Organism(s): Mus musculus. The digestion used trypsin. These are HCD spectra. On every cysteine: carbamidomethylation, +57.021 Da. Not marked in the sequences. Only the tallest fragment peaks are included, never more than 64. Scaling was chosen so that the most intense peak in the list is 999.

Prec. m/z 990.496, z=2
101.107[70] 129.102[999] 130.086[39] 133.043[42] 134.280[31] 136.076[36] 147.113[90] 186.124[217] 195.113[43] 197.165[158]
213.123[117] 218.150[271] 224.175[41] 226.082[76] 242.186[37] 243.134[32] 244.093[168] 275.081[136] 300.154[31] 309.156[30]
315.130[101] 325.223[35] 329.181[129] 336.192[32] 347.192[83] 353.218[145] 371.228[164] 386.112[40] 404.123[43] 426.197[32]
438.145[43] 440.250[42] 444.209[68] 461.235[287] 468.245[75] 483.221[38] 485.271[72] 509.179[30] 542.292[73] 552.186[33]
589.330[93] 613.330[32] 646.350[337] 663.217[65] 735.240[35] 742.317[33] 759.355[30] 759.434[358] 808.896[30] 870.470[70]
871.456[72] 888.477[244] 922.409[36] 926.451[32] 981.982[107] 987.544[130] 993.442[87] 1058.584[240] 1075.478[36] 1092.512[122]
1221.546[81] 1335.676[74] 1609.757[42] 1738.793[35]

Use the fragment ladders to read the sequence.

With a charge of 2+, the precursor at m/z 990.496 amounts to 1978.977 Da as a neutral molecule.

With water plus a proton (19.018) as the starting point, the y ladder from the C-terminus reads:
y1 147.113: +128.095 = K
y2 218.150: +71.037 = A
y3 347.192: +129.042 = E
y4 461.235: +114.043 = N
y5 589.330: +128.095 = K
y6 646.350: +57.020 = G
y7 759.434: +113.084 = L/I
y8 888.477: +129.043 = E
y9 987.544: +99.067 = V
y10 1058.584: +71.040 = A
y12 1335.676: +277.092 = a gap that fits N + Y (order open)
y14 1609.757: +274.081 = a gap that fits C(+57.02) + N (order open)
y15 1738.793: +129.036 = E
From the final y ion to the whole peptide (MH+): 241.19 = a gap that fits K + L/I (order open)

b ladder from the N-terminus, baseline proton = 1.007:
b2 242.186: +241.179 = a gap that fits K + L/I (order open)
b3 371.228: +129.042 = E
b4 485.271: +114.043 = N
b(n) 922.409: +437.138 = residues not identified by this step
b(n) 993.442: +71.033 = A
b(n) 1092.512: +99.070 = V
b(n) 1221.546: +129.034 = E

Given the precursor mass, the b ion at 485.271 and the y ion at 1335.676 break bonds that are 160.05 apart: C(+57.02)

From these steps alone: <gap 241.179>ENC<gap 277.092>AVELGKNEAK. L is written for L/I.

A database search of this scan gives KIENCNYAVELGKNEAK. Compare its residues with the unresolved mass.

241.179: KI, 241.179 by calculation
277.092: NY, 277.106 by calculation
The whole peptide comes to 1978.978 Da, against 1978.977 measured.

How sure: 99%
Ion assignments: 101.107 [a1], 129.102 [y1-H2O], 130.086 [y1-NH3], 133.043 [imm. C(cam)], 136.076 [imm. Y], 147.113 [y1], 186.124 [GK internal], 218.150 [y2], 224.175 [b2-H2O], 226.082 [EN-H2O internal], 242.186 [b2], 243.134 [IE internal], 244.093 [EN internal], 275.081 [NC internal], 300.154 [AVE internal], 315.130 [NEA internal], 329.181 [y3-H2O], 347.192 [y3], 353.218 [b3-H2O], 371.228 [b3], 386.112 [ENC-H2O internal], 404.123 [ENC internal], 438.145 [CNY internal], 444.209 [y4-NH3], 461.235 [y4], 468.245 [b4-NH3], 485.271 [b4], 509.179 [CNYA internal], 552.186 [NCNY internal], 589.330 [y5], 646.350 [y6], 742.317 [b6-NH3], 759.434 [y7], 808.896 [b14-NH3++], 870.470 [y8-H2O], 871.456 [y8-NH3], 888.477 [y8], 922.409 [b7], 926.451 [y16++], 981.982 [precursor-NH3++], 987.544 [y9], 993.442 [b8], 1058.584 [y10], 1075.478 [b9-NH3], 1092.512 [b9], 1221.546 [b10], 1335.676 [y12], 1609.757 [y14], 1738.793 [y15]